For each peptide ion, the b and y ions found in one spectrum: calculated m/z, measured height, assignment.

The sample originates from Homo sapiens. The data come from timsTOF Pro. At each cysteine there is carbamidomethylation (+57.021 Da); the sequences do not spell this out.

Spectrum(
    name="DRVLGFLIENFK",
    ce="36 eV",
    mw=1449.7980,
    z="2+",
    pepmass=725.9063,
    mass=[272.135, 294.181, 371.204, 408.224, 484.288, 537.267, 541.309, 650.351, 688.378, 763.435, 801.462, 910.503, 914.546, 967.525, 1043.588, 1080.609, 1157.631, 1179.677, 1304.700],
    I=[292, 612, 306, 659, 265, 503, 619, 326, 659, 258, 999, 68, 632, 469, 394, 442, 401, 68, 455],
    ann=["b2", "y2", "b3", "y3", "b4", "y4", "b5", "y5", "b6", "y6", "b7", "y7", "b8", "y8", "b9", "y9", "b10", "y10", "b11"]
)

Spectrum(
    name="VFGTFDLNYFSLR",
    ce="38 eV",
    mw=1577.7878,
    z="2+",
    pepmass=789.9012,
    mass=[304.166, 405.213, 522.303, 552.282, 667.309, 685.367, 780.393, 799.410, 894.436, 912.494, 1027.521, 1057.499, 1174.589, 1275.637, 1332.658, 1479.727],
    I=[999, 346, 524, 277, 386, 465, 119, 504, 455, 574, 99, 208, 99, 247, 346, 534],
    ann=["b3", "b4", "y4", "b5", "b6", "y5", "b7", "y6", "b8", "y7", "y8", "b9", "y9", "y10", "y11", "y12"]
)

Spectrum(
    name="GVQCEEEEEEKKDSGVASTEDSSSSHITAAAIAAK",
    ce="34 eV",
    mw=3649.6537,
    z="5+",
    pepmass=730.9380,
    mass=[285.156, 289.187, 473.308, 483.790, 527.306, 570.822, 574.229, 614.338, 615.382, 657.854, 674.272, 715.368, 716.430, 779.889, 829.514, 830.413, 873.929, 909.447, 966.573, 987.492, 1111.474, 1168.987],
    I=[938, 999, 629, 345, 715, 900, 604, 900, 518, 900, 715, 888, 358, 666, 456, 579, 321, 728, 296, 333, 925, 814],
    ann=["b3", "y3", "y5", "y10(2+)", "y11(2+)", "y12(2+)", "b5", "y13(2+)", "y7", "y14(2+)", "b11(2+)", "y15(2+)", "y8", "y16(2+)", "y9", "y17(2+)", "y18(2+)", "y19(2+)", "y10", "y21(2+)", "b20(2+)", "b21(2+)"]
)

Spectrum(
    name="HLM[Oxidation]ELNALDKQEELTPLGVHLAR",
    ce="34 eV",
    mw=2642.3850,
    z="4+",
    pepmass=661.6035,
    mass=[246.156, 248.653, 251.150, 298.187, 320.660, 326.698, 359.240, 377.681, 383.240, 398.186, 413.200, 431.767, 482.290, 496.299, 527.228, 591.303, 595.367, 640.312, 652.389, 655.332, 719.853, 754.355, 765.473, 784.375, 795.952, 825.392, 840.917, 853.465, 862.526, 891.441, 910.007, 938.476, 963.573, 1053.503, 1076.657, 1309.657],
    I=[220, 152, 109, 288, 138, 259, 293, 99, 218, 27, 242, 547, 165, 689, 498, 63, 145, 111, 789, 288, 327, 198, 290, 213, 140, 319, 189, 126, 999, 128, 109, 196, 242, 104, 104, 27],
    ann=["y2", "y4(2+)", "b2", "y5(2+)", "b5(2+)", "y6(2+)", "y3", "b6(2+)", "y7(2+)", "b3", "b7(2+)", "y8(2+)", "y9(2+)", "y4", "b4", "b10(2+)", "y5", "b5", "y6", "b11(2+)", "b12(2+)", "b6", "y7", "b13(2+)", "y14(2+)", "b7", "b14(2+)", "y15(2+)", "y8", "b15(2+)", "y16(2+)", "b8", "y9", "b9", "y10", "b11"]
)

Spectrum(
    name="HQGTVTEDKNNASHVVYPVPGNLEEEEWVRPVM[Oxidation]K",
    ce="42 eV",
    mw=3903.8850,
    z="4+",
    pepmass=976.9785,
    mass=[266.125, 323.146, 377.180, 424.194, 466.263, 490.269, 523.262, 530.784, 595.305, 612.784, 646.370, 659.827, 691.818, 745.439, 753.353, 760.348, 809.882, 859.416, 866.422, 868.380, 914.949, 931.518, 940.948, 964.483, 989.474, 1013.009, 1039.009, 1087.535, 1094.541, 1144.075, 1173.067, 1189.603, 1193.609, 1295.597, 1318.646, 1341.173, 1382.630, 1398.195, 1447.689],
    I=[654, 619, 663, 345, 442, 884, 566, 645, 362, 539, 469, 336, 371, 88, 407, 460, 999, 919, 186, 513, 690, 495, 716, 460, 504, 778, 619, 88, 486, 663, 371, 654, 796, 97, 88, 336, 345, 239, 88],
    ann=["b2", "b3", "b7(2+)", "b4", "y7(2+)", "y4", "b5", "y8(2+)", "y9(2+)", "b11(2+)", "y5", "y10(2+)", "b13(2+)", "y6", "b7", "b14(2+)", "b15(2+)", "b16(2+)", "y14(2+)", "b8", "y15(2+)", "y7", "b17(2+)", "y16(2+)", "b18(2+)", "y17(2+)", "b19(2+)", "b20(2+)", "y18(2+)", "y19(2+)", "b22(2+)", "y9", "y20(2+)", "b12", "y10", "y23(2+)", "b13", "y24(2+)", "y11"]
)

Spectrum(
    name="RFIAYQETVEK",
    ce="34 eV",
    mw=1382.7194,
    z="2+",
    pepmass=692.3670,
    mass=[276.155, 375.224, 417.261, 476.271, 488.298, 605.314, 651.361, 733.373, 779.420, 908.462, 1009.510, 1080.557, 1108.579, 1237.621],
    I=[999, 773, 759, 866, 679, 813, 493, 786, 320, 653, 599, 346, 133, 799],
    ann=["y2", "y3", "b3", "y4", "b4", "y5", "b5", "y6", "b6", "b7", "b8", "y9", "b9", "b10"]
)

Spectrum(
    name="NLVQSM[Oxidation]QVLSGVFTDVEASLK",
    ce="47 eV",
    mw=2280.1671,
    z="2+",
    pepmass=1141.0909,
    mass=[228.134, 327.203, 347.229, 418.266, 455.261, 542.293, 547.309, 646.377, 689.329, 761.404, 817.387, 916.456, 1009.520, 1029.540, 1108.589, 1116.572, 1165.610, 1252.642, 1365.726, 1592.853],
    I=[728, 926, 312, 666, 624, 739, 437, 114, 999, 583, 479, 489, 416, 270, 208, 603, 510, 489, 427, 489],
    ann=["b2", "b3", "y3", "y4", "b4", "b5", "y5", "y6", "b6", "y7", "b7", "b8", "y9", "b9", "y10", "b10", "y11", "y12", "y13", "y15"]
)

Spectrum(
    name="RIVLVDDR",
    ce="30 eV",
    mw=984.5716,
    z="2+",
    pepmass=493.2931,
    mass=[270.192, 290.146, 369.261, 405.173, 482.345, 504.241, 581.413, 617.325, 696.440, 716.394, 811.467, 829.478],
    I=[239, 999, 276, 349, 198, 229, 723, 338, 843, 286, 338, 588],
    ann=["b2", "y2", "b3", "y3", "b4", "y4", "b5", "y5", "b6", "y6", "b7", "y7"]
)

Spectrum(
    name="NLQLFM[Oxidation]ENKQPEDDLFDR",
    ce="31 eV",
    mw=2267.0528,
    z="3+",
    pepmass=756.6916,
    mass=[228.134, 290.146, 356.193, 437.214, 469.277, 503.727, 550.298, 567.757, 567.784, 616.345, 631.804, 631.814, 665.325, 688.826, 753.347, 763.381, 780.352, 826.865, 892.423, 900.399, 909.395, 916.430, 956.941, 989.964, 1006.448, 1006.466, 1020.970, 1047.478, 1077.512, 1134.561, 1262.601, 1262.620],
    I=[524, 406, 487, 350, 493, 999, 325, 500, 393, 219, 562, 362, 300, 475, 431, 293, 281, 431, 512, 724, 69, 237, 362, 206, 206, 256, 250, 81, 412, 62, 144, 150],
    ann=["b2", "y2", "b3", "y3", "b4", "y8(2+)", "y4", "y9(2+)", "b9(2+)", "b5", "y10(2+)", "b10(2+)", "y5", "y11(2+)", "y12(2+)", "b6", "y6", "y13(2+)", "b7", "y14(2+)", "y7", "b15(2+)", "y15(2+)", "b16(2+)", "y8", "b8", "y16(2+)", "b17(2+)", "y17(2+)", "b9", "y10", "b10"]
)

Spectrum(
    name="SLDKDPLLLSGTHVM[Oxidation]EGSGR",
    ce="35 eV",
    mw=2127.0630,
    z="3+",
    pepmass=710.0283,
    mass=[376.194, 444.703, 495.227, 505.237, 559.272, 567.254, 623.796, 652.272, 689.372, 751.340, 769.409, 785.406, 842.920, 876.945, 882.493, 888.399, 905.456, 906.967, 964.481, 1046.468, 1133.500, 1246.584],
    I=[518, 237, 312, 319, 549, 319, 437, 331, 462, 443, 256, 999, 412, 325, 362, 337, 69, 624, 537, 269, 343, 137],
    ann=["y4", "y8(2+)", "y9(2+)", "y5", "b5", "y11(2+)", "y12(2+)", "y6", "b13(2+)", "y7", "b7", "y15(2+)", "y16(2+)", "b16(2+)", "b8", "y8", "b17(2+)", "y17(2+)", "y18(2+)", "y10", "y11", "y12"]
)

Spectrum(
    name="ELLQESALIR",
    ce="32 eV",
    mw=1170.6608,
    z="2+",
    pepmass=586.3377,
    mass=[243.134, 401.287, 472.324, 484.277, 559.356, 688.399, 816.457, 929.541],
    I=[446, 241, 225, 43, 186, 521, 999, 95],
    ann=["b2", "y3", "y4", "b4", "y5", "y6", "y7", "y8"]
)

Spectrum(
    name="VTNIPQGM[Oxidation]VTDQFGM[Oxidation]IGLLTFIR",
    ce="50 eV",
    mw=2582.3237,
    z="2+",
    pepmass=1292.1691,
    mass=[288.203, 315.166, 428.250, 435.271, 525.303, 536.319, 649.403, 653.362, 762.487, 819.509, 857.419, 932.593, 956.487, 1057.535, 1079.628, 1136.650, 1172.562, 1283.718, 1300.620, 1411.777],
    I=[330, 550, 508, 186, 728, 381, 508, 93, 999, 237, 406, 330, 212, 381, 313, 423, 186, 330, 390, 203],
    ann=["y2", "b3", "b4", "y3", "b5", "y4", "y5", "b6", "y6", "y7", "b8", "y8", "b9", "b10", "y9", "y10", "b11", "y11", "b12", "y12"]
)

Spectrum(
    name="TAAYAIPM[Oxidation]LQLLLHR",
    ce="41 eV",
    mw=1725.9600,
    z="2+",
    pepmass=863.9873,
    mass=[244.129, 407.193, 425.262, 478.230, 538.346, 591.314, 651.430, 779.489, 892.573, 1076.545, 1136.661, 1189.629, 1249.745, 1320.782],
    I=[365, 539, 309, 999, 246, 412, 206, 539, 278, 309, 452, 349, 111, 246],
    ann=["b3", "b4", "y3", "b5", "y4", "b6", "y5", "y6", "y7", "b10", "y9", "b11", "y10", "y11"]
)